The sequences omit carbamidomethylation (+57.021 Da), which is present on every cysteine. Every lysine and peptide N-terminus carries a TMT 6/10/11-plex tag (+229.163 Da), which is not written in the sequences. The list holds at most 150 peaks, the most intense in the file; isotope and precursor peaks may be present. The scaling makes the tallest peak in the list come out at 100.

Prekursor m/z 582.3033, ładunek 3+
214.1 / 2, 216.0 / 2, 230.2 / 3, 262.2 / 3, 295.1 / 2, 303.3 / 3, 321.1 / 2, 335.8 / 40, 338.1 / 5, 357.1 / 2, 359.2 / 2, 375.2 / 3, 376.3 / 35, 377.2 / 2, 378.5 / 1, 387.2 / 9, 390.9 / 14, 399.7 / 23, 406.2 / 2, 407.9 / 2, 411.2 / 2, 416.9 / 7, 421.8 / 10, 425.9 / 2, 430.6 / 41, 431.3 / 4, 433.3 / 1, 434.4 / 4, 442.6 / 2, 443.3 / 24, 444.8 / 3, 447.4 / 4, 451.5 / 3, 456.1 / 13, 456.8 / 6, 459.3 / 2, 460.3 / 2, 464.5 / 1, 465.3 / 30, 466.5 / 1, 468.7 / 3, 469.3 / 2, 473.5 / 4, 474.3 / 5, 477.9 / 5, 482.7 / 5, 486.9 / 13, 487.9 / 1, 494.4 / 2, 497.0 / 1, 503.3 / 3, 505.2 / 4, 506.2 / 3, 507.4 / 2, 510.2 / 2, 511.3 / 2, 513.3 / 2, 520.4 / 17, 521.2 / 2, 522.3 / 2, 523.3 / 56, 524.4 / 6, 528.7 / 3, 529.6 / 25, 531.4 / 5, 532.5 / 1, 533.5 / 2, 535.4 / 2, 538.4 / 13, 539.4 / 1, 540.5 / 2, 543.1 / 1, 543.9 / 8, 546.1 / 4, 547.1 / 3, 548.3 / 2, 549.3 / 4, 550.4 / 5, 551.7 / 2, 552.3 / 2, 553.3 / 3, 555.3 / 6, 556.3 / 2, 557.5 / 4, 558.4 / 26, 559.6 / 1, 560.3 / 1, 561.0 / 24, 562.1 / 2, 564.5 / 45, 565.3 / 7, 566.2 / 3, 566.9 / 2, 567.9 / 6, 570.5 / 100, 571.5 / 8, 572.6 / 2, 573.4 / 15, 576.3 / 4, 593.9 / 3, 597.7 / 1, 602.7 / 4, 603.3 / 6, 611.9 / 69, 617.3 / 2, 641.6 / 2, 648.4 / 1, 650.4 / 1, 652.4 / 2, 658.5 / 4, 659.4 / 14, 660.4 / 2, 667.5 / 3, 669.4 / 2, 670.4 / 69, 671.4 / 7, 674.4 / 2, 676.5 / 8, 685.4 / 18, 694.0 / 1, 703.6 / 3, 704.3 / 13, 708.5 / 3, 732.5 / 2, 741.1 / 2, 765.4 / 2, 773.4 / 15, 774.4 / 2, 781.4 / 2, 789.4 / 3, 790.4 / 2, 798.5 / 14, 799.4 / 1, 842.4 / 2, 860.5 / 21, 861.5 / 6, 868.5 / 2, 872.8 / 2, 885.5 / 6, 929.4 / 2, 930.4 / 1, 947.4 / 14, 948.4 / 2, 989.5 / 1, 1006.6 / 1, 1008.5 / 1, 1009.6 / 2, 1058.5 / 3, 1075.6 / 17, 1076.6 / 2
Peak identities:
ion	m/z
y1	376.3
y2	523.3
y3	670.4
y3++	335.8
y4	798.5
y4++	399.7
y5	885.5
y5++	443.3
y6++	486.9
y7++	543.9
b1	359.2
b3	531.4
b4	659.4
b5	773.4
b5++	387.2
b6	860.5
b6++	430.6
b7	947.4
b8	1075.6
b8++	538.4
b9++	611.9
b6-H2O++	421.8
b7-H2O++	465.3
b8-H2O++	529.6
y1 isotope	377.2
y2 isotope	524.4
b3 isotope	532.5
b4 isotope	660.4
y3 isotope	671.4
b5 isotope	774.4
y4 isotope	799.4
b6 isotope	861.5
b7 isotope	948.4
b8 isotope	1076.6
Peptide: EATQNSSQFM(ox)K - 0.99
Modifications: oxidation on M10
Calculated monoisotopic mass: 1743.8867 Da
Intensity explained: 52%
Backbone bonds with an ion: 9 of 10
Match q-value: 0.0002
From protein: TAF6-like RNA polymerase II p300/CBP-associated factor-associated factor 65 kDa subunit 6L (TAF6L, Q9Y6J9)
Residues: 46-56
Species: Homo sapiens

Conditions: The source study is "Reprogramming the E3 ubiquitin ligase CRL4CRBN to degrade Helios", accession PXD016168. Derived from Homo sapiens. Sample details: run type: fraction series; strain: Jurkat; material: cells; health: T-cell acute lymphoblastic leukemia cell line; time: 4 hours; tmt channels: vehicle (DMSO) x3, ALV1 1 µM, ALV2 1 µM; fraction: 4. Peptides were produced with trypsin as the protease. Instrument and fragmentation method: Orbitrap Fusion Lumos, CID. Fragment tolerance: 0.5 m/z.